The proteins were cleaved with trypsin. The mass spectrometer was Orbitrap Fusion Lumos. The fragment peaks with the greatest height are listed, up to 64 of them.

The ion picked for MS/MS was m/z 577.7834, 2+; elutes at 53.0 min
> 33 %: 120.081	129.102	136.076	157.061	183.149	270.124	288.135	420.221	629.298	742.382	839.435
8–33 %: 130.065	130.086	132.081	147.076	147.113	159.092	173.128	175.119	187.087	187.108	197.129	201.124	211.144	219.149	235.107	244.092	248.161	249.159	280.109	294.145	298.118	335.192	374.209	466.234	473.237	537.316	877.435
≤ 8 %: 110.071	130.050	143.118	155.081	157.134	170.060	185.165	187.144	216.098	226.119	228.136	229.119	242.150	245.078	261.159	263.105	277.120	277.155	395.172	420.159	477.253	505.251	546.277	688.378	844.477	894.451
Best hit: EWPLYMSTK
Probability correct: 99%
Mods: none
Elemental formula: C54H79N11O15S
Calculated monoisotopic mass: 1153.5478 Da
Precursor error: +3.9 ppm
Share of listed intensity explained: 56%
Assignments: 129.102 [y1-H2O], 130.086 [y1-NH3], 136.076 [Y immonium], 147.113 [y1], 159.092 [W immonium], 183.149 [internal-PL-CO], 211.144 [internal-PL], 248.161 [y2], 249.159 [internal-LY-CO], 277.155 [internal-LY], 288.135 [a2], 298.118 [b2-H2O], 335.192 [y3], 374.209 [internal-PLY], 395.172 [b3-H2O], 420.221 [y7^2], 466.234 [y4], 505.251 [internal-PLYM], 629.298 [y5], 742.382 [y6], 839.435 [y7]